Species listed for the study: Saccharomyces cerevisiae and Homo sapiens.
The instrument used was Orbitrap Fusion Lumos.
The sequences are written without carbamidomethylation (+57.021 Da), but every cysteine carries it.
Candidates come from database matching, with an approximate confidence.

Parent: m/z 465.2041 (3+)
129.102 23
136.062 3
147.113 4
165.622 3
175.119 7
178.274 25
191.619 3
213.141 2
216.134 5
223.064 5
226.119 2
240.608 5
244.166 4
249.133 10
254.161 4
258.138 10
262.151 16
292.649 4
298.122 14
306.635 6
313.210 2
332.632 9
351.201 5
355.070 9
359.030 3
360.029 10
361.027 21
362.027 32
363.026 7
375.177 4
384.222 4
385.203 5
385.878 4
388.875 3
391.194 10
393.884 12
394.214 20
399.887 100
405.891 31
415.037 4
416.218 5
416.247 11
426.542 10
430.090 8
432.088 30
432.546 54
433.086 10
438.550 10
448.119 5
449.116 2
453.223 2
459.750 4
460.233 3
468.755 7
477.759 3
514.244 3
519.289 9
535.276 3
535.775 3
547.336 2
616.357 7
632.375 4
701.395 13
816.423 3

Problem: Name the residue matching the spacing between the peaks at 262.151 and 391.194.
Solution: The match is glutamate (E): gap 129.043, residue mass 129.043.

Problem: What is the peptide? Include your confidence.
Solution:
1) RRS(ph)DS(ph)LKESR [very strong, 99%]

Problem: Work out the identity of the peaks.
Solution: y1+ at 175.119 | b3-H3PO4++ at 191.619 | b3++ at 240.608 | b4-H3PO4++ at 249.133 | y2+ at 262.151 | b4++ at 298.122 | b2+ at 313.210 | b5-H3PO4++ at 332.632 | y6-H3PO4++ at 351.201 | y3+ at 391.194 | precursor-H3PO4+++ at 432.546 | b7-H3PO4++ at 453.223 | y4+ at 519.289 | y5+ at 632.375 | y6-H3PO4+ at 701.395 | y7-H3PO4+ at 816.423